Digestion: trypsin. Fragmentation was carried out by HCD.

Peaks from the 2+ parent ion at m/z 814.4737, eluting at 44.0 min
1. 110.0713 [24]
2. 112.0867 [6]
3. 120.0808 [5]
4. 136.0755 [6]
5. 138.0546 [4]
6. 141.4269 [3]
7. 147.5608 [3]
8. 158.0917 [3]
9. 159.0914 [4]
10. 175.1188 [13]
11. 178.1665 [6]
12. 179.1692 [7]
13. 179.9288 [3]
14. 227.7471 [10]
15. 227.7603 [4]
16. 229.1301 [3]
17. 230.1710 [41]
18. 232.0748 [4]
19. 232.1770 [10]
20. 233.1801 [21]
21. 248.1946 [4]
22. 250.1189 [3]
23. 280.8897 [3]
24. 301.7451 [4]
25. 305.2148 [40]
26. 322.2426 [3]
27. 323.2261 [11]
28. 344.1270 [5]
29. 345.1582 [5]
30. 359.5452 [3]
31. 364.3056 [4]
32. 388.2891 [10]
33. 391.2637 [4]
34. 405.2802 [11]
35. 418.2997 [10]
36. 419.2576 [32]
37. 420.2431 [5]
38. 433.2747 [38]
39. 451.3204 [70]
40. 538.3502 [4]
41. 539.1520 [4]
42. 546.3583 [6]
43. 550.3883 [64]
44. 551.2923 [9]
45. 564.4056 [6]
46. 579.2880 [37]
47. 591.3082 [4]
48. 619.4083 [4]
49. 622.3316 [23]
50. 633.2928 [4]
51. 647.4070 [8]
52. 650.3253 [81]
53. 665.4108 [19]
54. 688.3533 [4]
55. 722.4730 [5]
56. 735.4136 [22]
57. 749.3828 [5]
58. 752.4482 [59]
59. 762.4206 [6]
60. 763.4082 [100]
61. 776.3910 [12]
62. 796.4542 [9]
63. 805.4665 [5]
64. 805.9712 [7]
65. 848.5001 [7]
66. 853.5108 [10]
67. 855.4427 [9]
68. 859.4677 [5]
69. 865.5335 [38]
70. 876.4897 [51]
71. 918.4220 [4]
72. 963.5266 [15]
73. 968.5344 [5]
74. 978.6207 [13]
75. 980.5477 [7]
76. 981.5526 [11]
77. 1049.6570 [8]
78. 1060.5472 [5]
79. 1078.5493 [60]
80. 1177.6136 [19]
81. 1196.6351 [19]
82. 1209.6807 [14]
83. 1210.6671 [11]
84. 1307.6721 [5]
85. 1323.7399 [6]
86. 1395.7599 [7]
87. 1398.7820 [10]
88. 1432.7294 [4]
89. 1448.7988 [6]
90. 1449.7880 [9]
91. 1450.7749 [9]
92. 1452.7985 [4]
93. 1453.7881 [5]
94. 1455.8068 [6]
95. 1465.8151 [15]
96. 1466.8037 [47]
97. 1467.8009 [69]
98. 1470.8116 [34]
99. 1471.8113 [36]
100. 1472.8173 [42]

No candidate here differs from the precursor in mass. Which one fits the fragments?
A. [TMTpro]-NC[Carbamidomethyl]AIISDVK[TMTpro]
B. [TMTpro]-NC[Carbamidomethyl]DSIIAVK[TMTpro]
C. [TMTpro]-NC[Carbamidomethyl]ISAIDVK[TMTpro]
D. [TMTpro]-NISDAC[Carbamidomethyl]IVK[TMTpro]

(A)
Counting the matched b and y ions gives 17 for A, 8 for B, 10 for C and 6 for D.

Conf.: 99%
Matched peaks:
ion	m/z
int(C[Carbamidomethyl]A)	232.07
tag ion	305.21
int(C[Carbamidomethyl]AI)	345.16
a1	391.26
b1	419.26
y5^2	433.27
y1	451.32
y2	550.39
a2	551.29
b2	579.29
a3	622.33
b3-NH3	633.29
y3-H2O	647.41
b3	650.33
y3	665.41
y4-NH3	735.41
y4	752.45
b4	763.41
p-H2O^2	805.47
p-H2O^2 13C	805.97
y5-NH3	848.50
b5-NH3	859.47
y5	865.53
b5	876.49
b6	963.53
y6	978.62
y7	1049.66
b7-H2O	1060.55
b7	1078.55
b8	1177.61
y8	1209.68